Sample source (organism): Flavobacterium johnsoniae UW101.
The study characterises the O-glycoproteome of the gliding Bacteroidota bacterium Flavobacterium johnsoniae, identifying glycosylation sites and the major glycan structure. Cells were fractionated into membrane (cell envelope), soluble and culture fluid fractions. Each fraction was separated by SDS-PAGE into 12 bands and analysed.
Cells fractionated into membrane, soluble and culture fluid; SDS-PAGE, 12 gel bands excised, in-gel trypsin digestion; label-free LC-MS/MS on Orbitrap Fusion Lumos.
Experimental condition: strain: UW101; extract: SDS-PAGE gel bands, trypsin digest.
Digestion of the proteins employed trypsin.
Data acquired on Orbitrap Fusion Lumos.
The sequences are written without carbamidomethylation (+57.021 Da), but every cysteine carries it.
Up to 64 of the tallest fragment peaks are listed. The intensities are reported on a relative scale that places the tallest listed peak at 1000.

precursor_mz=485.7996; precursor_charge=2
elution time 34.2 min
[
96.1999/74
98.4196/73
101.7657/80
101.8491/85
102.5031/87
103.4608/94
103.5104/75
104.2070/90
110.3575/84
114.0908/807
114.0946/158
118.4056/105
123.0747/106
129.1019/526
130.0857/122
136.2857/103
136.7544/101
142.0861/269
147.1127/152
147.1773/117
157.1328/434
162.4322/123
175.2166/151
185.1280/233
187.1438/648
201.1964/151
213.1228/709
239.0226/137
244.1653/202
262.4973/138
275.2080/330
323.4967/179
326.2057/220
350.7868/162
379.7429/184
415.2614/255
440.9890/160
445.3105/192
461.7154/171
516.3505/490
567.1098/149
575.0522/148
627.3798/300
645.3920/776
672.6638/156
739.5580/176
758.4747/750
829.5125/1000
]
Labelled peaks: y1 = 147.1127, y2 = 275.2080, y4 = 445.3105, y5 = 516.3505, y6 = 645.3920, y7 = 758.4747, y7(2+) = 379.7429, y8 = 829.5125, y8(2+) = 415.2614, b1 = 142.0861, b2 = 213.1228, b3 = 326.2057, y1-H2O = 129.1019, y1-NH3 = 130.0857, y6-H2O = 627.3798, a1 = 114.0908, a2 = 185.1280
Peptide: (+42.01)-VALEAGLKK
How sure: 85%
Modifications: acetylation on the N-terminus
Formula: C44H79N11O13
Calculated monoisotopic mass: 969.5859 Da
Share of listed intensity explained: 61%
Cleavages seen: 7 of 8
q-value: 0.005
Protein match: Small ribosomal subunit protein uS11 (rpsK, A5FN17)
Position in protein: 71-79
Taxon: Flavobacterium johnsoniae
Precursor neutral mass: 969.585 Da